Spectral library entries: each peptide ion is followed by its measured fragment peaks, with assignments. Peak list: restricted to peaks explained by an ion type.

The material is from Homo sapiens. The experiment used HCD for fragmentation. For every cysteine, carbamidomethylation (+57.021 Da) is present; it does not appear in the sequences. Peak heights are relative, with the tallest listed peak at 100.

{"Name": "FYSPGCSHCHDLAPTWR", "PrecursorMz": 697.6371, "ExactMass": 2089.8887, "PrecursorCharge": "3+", "peaks": {"157.097": [4, "int. SP-CO"], "175.118": [14, "y1"], "185.092": [5, "int. SP"], "251.103": [6, "int. YS"], "283.143": [100, "a2"], "311.137": [32, "b2"], "361.196": [5, "y2"], "380.160": [3, "b3-H2O"], "398.168": [16, "b3"], "559.298": [55, "y4"], "565.249": [31, "y14+++"], "594.257": [15, "y15+++"], "630.333": [17, "y5"], "743.413": [23, "y6"], "770.337": [7, "y12++"], "798.841": [29, "y13++"], "799.341": [31, "y13++ 13C"], "838.864": [4, "y14-NH3++"], "847.366": [91, "y14++"], "858.445": [17, "y7"], "881.883": [6, "y15-H2O++"], "882.372": [5, "y15-NH3++"], "890.882": [53, "y15++"], "891.384": [64, "y15++ 13C"], "972.423": [6, "y16++"], "995.502": [7, "y8"], "996.503": [7, "y8 13C"]}}
Match confidence: confident

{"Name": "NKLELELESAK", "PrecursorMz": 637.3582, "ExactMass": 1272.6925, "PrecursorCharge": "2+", "peaks": {"129.103": [53, "y1-H2O"], "130.087": [4, "y1-NH3"], "147.114": [17, "y1"], "218.152": [6, "y2"], "225.137": [4, "b2-H2O"], "226.120": [46, "b2-NH3"], "243.148": [40, "b2"], "305.184": [26, "y3"], "338.221": [24, "b3-H2O"], "339.206": [13, "b3-NH3"], "356.230": [36, "b3"], "434.230": [8, "y4"], "485.273": [16, "b4"], "547.311": [15, "y5"], "580.334": [23, "y10++"], "628.843": [29, "prec-NH3++"], "676.356": [17, "y6"], "789.439": [27, "y7"], "900.479": [15, "y8-H2O"], "918.483": [83, "y8"], "1013.561": [5, "y9-H2O"], "1031.566": [100, "y9"]}}
Match confidence: confident

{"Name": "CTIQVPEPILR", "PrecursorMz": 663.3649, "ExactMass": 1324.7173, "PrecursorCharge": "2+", "peaks": {"101.071": [4, "immonium Q"], "102.055": [2, "immonium E"], "133.043": [7, "a1"], "175.118": [11, "y1"], "183.149": [2, "int. PI-CO"], "187.143": [2, "int. TI-CO"], "197.128": [2, "int. VP"], "199.107": [2, "int. PE-CO"], "200.140": [3, "int. QV-CO"], "211.144": [2, "int. PI"], "215.138": [2, "int. TI"], "227.102": [4, "int. PE"], "228.133": [3, "int. QV"], "234.090": [15, "a2"], "242.149": [13, "int. IQ"], "244.074": [28, "b2-H2O"], "262.085": [26, "b2"], "271.177": [1, "y2-NH3"], "288.202": [2, "y2"], "324.227": [2, "int. PIL"], "341.219": [4, "int. IQV"], "343.197": [3, "int. TIQ"], "347.172": [3, "a3"], "357.158": [21, "b3-H2O"], "362.720": [2, "y6++"], "375.168": [12, "b3"], "437.239": [2, "int. PEPI"], "481.314": [5, "y4-NH3"], "485.218": [3, "b4-H2O"], "498.339": [26, "y4"], "503.227": [12, "b4"], "550.323": [2, "int. PEPIL"], "584.284": [2, "b5-H2O"], "602.296": [2, "b5"], "627.381": [1, "y5"], "707.410": [3, "y6-NH3"], "724.433": [100, "y6"], "823.502": [25, "y7"], "933.549": [3, "y8-H2O"], "934.541": [9, "y8-NH3"], "951.560": [26, "y8"], "1064.645": [13, "y9"]}}
Match confidence: confident